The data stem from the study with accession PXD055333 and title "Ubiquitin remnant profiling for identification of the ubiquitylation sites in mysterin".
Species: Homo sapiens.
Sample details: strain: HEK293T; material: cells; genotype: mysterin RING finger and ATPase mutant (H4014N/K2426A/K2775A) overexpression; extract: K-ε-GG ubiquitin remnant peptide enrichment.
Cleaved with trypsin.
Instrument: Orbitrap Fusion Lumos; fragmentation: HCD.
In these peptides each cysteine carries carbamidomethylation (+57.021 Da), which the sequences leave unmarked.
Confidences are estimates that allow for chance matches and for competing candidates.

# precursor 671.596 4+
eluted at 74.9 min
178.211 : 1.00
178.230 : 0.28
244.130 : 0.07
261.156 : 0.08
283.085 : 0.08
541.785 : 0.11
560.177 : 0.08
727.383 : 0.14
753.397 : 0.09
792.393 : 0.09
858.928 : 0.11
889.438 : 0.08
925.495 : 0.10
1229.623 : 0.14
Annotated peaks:
- 261.156: y(2) +NK
- 753.397: y(6)
- 1229.623: y(10)
- 541.785: b(8)++
- 244.130: y(2)-NH3
- 727.383: y(12)-NH3++
- 792.393: b(12)-H2O++
Leading candidate: LQK(+114.04)EQNLNMQLFSEIHNLQNK [about even, 60%]